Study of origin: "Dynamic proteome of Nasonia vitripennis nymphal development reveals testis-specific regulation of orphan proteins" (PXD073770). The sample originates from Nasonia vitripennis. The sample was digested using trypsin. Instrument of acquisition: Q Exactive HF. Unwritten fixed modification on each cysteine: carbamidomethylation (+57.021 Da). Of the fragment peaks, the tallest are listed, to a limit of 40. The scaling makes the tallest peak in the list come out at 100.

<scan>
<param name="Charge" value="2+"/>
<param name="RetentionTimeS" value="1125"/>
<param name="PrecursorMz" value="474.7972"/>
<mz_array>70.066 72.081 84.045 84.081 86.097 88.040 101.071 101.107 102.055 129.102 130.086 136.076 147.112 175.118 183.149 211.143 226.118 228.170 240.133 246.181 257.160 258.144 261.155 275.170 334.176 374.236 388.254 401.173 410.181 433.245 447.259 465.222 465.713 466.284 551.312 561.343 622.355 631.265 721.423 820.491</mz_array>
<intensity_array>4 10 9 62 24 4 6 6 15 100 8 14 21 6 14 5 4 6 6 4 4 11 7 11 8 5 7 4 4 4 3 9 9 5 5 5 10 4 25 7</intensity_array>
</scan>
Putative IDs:
1. KVVAYIQK 0.99
PTMs: none
Chemical formula: C45H77N11O11
Calculated mass: 947.5804 Da
Mass error: -0.6 ppm
Share of listed intensity explained: 79%
Backbone bonds with an ion: 7 of 7
Observed mass: 947.580 Da
Peak annotations:
72.081,imm(V)
84.045,imm(Q-NH3)
84.081,imm(K-NH3)
86.097,imm(L/I)
101.071,imm(Q)
101.107,a1
129.102,y1-H2O
130.086,y1-NH3
136.076,imm(Y)
147.112,y1
211.143,b2-NH3
228.170,b2
257.160,y2-H2O
258.144,y2-NH3
275.170,y2
334.176,internal VAY
388.254,y3
433.245,internal VVAY
447.259,internal VAYI
466.284,precursor-NH3++
551.312,y4
561.343,b5
622.355,y5
721.423,y6
820.491,y7